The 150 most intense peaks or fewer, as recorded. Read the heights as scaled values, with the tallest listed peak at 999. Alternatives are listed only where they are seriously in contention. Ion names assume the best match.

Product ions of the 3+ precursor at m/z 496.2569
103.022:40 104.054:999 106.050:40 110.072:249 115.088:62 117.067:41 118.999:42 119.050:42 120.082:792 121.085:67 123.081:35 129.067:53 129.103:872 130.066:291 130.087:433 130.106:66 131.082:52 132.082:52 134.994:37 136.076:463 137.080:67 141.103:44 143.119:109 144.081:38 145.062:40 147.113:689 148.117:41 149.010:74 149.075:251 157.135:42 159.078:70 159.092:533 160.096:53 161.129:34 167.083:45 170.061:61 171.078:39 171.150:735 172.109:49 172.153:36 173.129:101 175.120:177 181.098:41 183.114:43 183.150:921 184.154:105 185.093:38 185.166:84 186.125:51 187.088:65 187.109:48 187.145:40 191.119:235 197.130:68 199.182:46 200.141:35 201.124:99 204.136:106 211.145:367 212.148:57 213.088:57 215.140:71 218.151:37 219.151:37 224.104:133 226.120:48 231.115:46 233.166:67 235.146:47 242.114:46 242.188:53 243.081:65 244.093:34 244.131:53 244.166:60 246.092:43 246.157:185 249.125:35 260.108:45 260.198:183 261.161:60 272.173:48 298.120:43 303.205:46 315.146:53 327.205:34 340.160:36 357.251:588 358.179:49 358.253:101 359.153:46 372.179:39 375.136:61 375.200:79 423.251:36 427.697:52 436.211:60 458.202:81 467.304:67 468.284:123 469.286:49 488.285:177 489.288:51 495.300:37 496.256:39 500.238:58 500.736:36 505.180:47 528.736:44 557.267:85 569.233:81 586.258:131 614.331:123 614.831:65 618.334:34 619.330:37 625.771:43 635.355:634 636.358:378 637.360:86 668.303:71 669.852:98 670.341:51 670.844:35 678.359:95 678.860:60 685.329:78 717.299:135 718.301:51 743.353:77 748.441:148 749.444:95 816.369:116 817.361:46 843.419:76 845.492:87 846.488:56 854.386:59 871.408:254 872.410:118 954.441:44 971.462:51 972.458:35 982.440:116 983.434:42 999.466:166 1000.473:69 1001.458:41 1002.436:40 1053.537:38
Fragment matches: 104.05 (Imm-M) | 129.10 (y1-H2O) | 147.11 (y1) | 357.25 (y3) | 159.09 (Imm-W) | 130.09 (y1-NH3) | 260.20 (y2) | 717.30 (b6) | 468.28 (y4-NH3) | 614.33 (y10²⁺) | 816.37 (b7) | 358.25 (y3 iso1) | 669.85 (y11-NH3²⁺) | 678.36 (y11²⁺) | 458.20 (internal GRED) | 130.11 (y1-H2O iso1) | 243.08 (b2-NH3) | 614.83 (y10²⁺ iso1) | 678.86 (y11²⁺ iso1) | 160.10 (Imm-W iso1) | 242.19 (y2-H2O) | 718.30 (b6 iso1) | 469.29 (y4-NH3 iso1) | 359.15 (b6²⁺) | 260.11 (b2) | 148.12 (y1 iso1) | 496.26 (precursor³⁺)
Peptide call: MQGREDVWQPLK
Conf.: 99%
Runners-up: -
Modified residues: none; Calculated mass: 1485.7398 Da; Mass error: +6.1 ppm; Explained intensity: 32%; Source protein: Aconitate hydratase A (acnA, Q1Q0V3); Protein positions: 236-247; Taxon: Kuenenia stuttgartiensis

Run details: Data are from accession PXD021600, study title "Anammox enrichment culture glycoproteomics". The study covers Candidatus Kuenenia stuttgartensis and Candidatus Brocadia sapporoensis. Sample conditions: material: enrichment culture biomass. Enzyme: trypsin. Spectra were recorded on Q Exactive using HCD fragmentation.